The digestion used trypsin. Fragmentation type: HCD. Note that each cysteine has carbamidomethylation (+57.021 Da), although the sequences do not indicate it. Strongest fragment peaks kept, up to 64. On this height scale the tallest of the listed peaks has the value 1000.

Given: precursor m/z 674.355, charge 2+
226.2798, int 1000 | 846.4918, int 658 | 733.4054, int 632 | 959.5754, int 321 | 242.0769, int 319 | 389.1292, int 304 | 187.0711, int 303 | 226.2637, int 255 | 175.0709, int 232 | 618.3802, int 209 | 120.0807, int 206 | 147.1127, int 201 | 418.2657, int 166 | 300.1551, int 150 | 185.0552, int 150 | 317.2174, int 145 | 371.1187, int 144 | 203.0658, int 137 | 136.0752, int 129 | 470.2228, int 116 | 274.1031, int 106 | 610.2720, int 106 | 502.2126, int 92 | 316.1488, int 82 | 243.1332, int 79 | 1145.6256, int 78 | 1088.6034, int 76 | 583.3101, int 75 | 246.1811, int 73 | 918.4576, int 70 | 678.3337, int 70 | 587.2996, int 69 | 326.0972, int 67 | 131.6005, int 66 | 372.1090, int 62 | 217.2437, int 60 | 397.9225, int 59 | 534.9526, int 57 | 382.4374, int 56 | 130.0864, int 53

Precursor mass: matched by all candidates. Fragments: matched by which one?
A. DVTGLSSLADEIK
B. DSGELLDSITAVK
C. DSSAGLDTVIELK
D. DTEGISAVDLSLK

(B)
Matches among the b and y ions: 2 for A, 11 for B, 3 for C and 1 for D.

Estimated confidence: near certain
Explained peaks: {"147.1127": "y1 +K", "246.1811": "y2 +V", "317.2174": "y3 +A", "418.2657": "y4 +T", "618.3802": "y6 +SI", "733.4054": "y7 +D", "846.4918": "y8 +L", "959.5754": "y9 +L", "203.0658": "b2 +DS", "389.1292": "b4 +GE", "502.2126": "b5 +L", "130.0864": "y1-NH3", "185.0552": "b2-H2O", "242.0769": "b3-H2O", "371.1187": "b4-H2O", "175.0709": "a2", "187.0711": "GE internal", "243.1332": "EL internal", "274.1031": "SGE internal", "300.1551": "GEL internal", "316.1488": "LDS internal"}